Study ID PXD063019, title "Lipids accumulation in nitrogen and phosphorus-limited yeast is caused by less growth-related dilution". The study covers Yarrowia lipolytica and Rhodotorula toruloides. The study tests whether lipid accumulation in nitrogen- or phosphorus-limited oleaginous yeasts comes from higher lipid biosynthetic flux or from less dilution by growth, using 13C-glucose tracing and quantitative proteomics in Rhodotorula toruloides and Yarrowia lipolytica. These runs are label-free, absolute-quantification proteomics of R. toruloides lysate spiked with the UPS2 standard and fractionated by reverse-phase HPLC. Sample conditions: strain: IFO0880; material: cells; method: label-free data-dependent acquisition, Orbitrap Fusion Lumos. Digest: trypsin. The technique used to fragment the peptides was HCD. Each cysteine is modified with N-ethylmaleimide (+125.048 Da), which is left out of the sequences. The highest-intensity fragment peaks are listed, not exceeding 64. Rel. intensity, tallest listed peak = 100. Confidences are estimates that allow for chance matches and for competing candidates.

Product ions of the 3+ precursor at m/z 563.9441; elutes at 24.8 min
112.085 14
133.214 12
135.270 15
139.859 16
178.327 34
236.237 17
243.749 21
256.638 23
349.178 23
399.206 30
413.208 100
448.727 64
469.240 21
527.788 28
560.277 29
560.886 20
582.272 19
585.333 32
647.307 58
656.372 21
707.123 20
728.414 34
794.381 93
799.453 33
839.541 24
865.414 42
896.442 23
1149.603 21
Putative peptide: ARFHANQAFSQEAGR
Chance of being right: 90%
Next best: nothing close
Calculated mass: 1688.8131 Da; Error: -1.6 ppm; Explained intensity: 53%; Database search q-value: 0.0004; Measured neutral mass: 1688.810 Da; Order not shown by the fragments: A1-H4, A5-N6, Q11-R15
Interpreted peaks:
b7++: 413.208
y7: 794.381
b8++: 448.727
y6: 647.307
y8: 865.414
y5: 560.277
b6++: 349.178
b4++: 256.638
b8: 896.442
imm. R-NH3: 112.085